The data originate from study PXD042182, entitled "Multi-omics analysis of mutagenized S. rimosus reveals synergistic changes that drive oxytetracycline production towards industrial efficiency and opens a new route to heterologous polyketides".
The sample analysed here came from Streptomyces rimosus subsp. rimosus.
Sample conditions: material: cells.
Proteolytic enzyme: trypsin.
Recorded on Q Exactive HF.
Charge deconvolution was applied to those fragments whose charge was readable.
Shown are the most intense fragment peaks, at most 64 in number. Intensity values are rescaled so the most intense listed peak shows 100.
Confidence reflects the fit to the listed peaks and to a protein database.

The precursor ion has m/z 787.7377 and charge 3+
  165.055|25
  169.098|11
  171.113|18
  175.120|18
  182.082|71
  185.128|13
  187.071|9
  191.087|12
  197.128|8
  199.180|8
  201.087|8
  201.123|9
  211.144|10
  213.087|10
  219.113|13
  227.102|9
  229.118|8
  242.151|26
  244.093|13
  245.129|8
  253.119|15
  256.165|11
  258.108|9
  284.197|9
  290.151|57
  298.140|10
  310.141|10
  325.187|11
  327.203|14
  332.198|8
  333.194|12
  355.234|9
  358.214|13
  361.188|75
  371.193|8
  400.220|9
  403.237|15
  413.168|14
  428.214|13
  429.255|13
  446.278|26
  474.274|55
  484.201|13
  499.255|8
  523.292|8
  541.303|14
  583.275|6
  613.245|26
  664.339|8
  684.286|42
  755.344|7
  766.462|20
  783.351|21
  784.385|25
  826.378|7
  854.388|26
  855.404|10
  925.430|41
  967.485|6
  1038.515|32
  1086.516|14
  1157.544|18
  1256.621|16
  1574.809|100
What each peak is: 182.082 y(1), 253.119 y(2), 310.141 y(3), 290.151 b(3), 361.188 b(4), 474.274 b(5), 1086.516 b(11), 1157.544 b(12), 1256.621 b(13), 333.194 a(4), 446.278 a(5), 242.151 AVA internal, 244.093 GEG internal, 256.165 AAI internal, 258.108 EGA internal, 284.197 LLG internal, 298.140 PAE internal, 332.198 FAL internal, 355.234 VAAI internal, 371.193 AEAV internal, 403.237 AFAL internal, 413.168 PAED internal, 613.245 PAEDAE internal
Candidates:
- AAFALPAEDAEAVAAIGEGALLGAY, probability 0.90
Mods: none
Molecular formula: C107H165N25O35
Calculated mass: 2360.1900 Da
Precursor mass error: +0.5 ppm
Explained intensity: 44%
Backbone bonds with an ion: 9 of 24
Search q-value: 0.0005
Species: Streptomyces rimosus
Neutral mass: 2360.191 Da
Cleavage: one end was not made by the enzyme
Stretches of unproven order: A1-F3, P6-E11, A14-L22